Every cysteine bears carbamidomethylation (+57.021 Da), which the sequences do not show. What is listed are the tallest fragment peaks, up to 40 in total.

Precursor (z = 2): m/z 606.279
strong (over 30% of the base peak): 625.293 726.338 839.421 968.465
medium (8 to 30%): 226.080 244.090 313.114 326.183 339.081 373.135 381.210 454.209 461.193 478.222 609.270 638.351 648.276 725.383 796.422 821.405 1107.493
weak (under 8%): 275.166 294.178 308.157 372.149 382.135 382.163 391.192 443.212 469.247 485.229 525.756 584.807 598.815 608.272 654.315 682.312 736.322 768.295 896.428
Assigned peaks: 226.08 -> b2-H2O; 244.09 -> b2; 373.14 -> b3; 391.19 -> y3; 461.19 -> y4-NH3; 478.22 -> y4; 625.29 -> y5; 726.34 -> y6; 821.41 -> y7-H2O; 839.42 -> y7; 968.47 -> y8
Putative IDs:
1) NEELTFSSER [very strong]
Modifications: none
Monoisotopic mass: 1210.5466 Da
Intensity explained: 56%
Bond coverage: 6 of 9
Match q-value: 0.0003
Protein match: Apolipoprotein B-100 isoform X1 (apobb.2, A0A9R0AKD4)
Observed mass: 1210.543 Da
Order not fixed by the main ion series: N1-E2, S8-R10

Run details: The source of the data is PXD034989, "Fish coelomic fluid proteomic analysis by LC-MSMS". Enzyme used for proteolysis: trypsin. Acquisition was done on timsTOF Pro.